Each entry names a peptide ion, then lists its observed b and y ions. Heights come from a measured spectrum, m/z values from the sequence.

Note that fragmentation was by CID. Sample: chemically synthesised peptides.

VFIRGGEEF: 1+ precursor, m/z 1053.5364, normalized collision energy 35
360.228	30	b3
516.329	380	b4
538.214	10	y5
573.351	40	b5
630.372	100	b6
694.315	50	y6
759.415	899	b7
807.400	110	y7
888.457	999	b8
954.468	20	y8

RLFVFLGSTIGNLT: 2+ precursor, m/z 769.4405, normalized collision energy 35
404.214	20	y4
417.261	20	b3
516.329	80	b4
517.298	40	y5
596.348	20	b11++
618.346	30	y6
653.369	150	b12++
663.398	70	b5
705.378	20	y7
709.911	999	b13++
762.399	10	y8
776.482	110	b6
833.503	30	b7
875.483	50	y9
920.535	50	b8
1021.583	70	b9
1022.552	90	y10
1121.620	10	y11
1134.667	150	b10
1191.688	20	b11
1305.731	30	b12

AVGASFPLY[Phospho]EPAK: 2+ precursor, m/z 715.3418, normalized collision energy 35
228.134	10	b3
299.171	30	b4
315.203	30	y3
386.203	40	b5
444.245	160	y4
449.210	30	y7++
522.744	30	y8++
533.272	180	b6
601.778	20	y10++
630.325	60	b7
679.823	10	y12++
687.275	80	y5
800.359	20	y6
897.412	999	y7
986.438	20	b9
1044.480	170	y8
1115.481	20	b10
1131.512	150	y9
1259.571	20	y11
1283.571	10	b12

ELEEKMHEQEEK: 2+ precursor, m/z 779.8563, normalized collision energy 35
243.134	20	b2
276.155	170	y2
372.177	80	b3
400.183	20	y6++
405.198	80	y3
465.703	30	y7++
501.219	60	b4
513.732	20	b8++
529.750	140	y8++
533.257	420	y4
577.761	30	b9++
594.272	589	y9++
629.314	110	b5
642.282	150	b10++
658.793	500	y10++
662.299	559	y5
706.804	659	b11++
715.335	829	y11++
760.355	240	b6
799.358	999	y6
897.413	300	b7
930.399	999	y7
1026.456	430	b8
1058.494	549	y8
1154.515	180	b9
1187.536	230	y9
1283.557	440	b10
1316.579	60	y10
1412.600	200	b11

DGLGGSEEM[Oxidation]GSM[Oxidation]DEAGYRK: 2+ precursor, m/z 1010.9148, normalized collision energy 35
466.277	34	y3
523.299	34	y4
594.336	103	y5
723.378	276	y6
838.405	69	y7
839.838	34	y15++
868.349	103	y16++
949.357	34	b10
953.401	999	y18++
985.441	34	y8
1129.494	69	y10
1276.530	34	y11
1298.451	103	b13
1405.572	34	y12